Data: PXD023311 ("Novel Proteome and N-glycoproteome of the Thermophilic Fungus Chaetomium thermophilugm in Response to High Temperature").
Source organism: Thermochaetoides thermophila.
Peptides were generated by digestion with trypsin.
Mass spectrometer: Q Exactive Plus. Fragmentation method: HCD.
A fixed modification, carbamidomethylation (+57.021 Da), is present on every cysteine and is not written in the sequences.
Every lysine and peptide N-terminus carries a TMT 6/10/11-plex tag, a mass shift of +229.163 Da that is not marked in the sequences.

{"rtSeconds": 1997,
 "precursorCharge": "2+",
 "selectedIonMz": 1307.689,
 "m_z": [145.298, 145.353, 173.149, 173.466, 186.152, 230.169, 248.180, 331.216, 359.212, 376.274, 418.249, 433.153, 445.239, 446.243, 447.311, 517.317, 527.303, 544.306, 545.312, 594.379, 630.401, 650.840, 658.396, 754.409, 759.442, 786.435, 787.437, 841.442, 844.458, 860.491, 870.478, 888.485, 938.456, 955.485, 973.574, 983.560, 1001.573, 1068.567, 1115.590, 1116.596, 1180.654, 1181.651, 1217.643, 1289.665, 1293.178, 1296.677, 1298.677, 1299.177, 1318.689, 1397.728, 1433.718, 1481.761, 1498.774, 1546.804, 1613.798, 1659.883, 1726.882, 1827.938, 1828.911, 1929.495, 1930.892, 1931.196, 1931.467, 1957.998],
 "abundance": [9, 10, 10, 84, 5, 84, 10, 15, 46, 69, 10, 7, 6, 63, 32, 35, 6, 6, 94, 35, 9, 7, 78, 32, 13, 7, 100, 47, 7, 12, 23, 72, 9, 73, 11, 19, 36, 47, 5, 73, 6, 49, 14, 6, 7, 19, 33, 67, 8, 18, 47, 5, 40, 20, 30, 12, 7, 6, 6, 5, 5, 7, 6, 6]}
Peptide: ESVLETIDTTDIINSCFAK
Certainty: 0.99
Mods: only the fixed ones
Elemental formula: C108[13C]8H190N24[15N]2O39S
Monoisotopic mass: 2613.3613 Da
From protein: Uncharacterized protein (CTHT_0018540, G0S2U7)
Residues the ladder does not order: none
Interpreted peaks: {"tag ion": 230.169, "a1": 331.216, "b1": 359.212, "y1": 376.274, "a2": 418.249, "internal DTTD": 433.153, "b2": 446.243, "y2": 447.311, "a3": 517.317, "b3-H2O": 527.303, "b3": 545.312, "y3": 594.379, "a4": 630.401, "b4": 658.396, "y4": 754.409, "a5": 759.442, "b5": 787.437, "y5": 841.442, "a6": 860.491, "b6-H2O": 870.478, "b6": 888.485, "y6-NH3": 938.456, "y6": 955.485, "a7": 973.574, "b7-H2O": 983.560, "b7": 1001.573, "y7": 1068.567, "b8": 1116.596, "y8": 1181.651, "b9": 1217.643, "y9": 1296.677, "p-H2O 2+": 1298.677, "p-NH3 2+": 1299.177, "b10": 1318.689, "y10": 1397.728, "b11": 1433.718, "y11": 1498.774, "b12": 1546.804, "y12": 1613.798, "b13": 1659.883, "y13": 1726.882, "y14": 1827.938}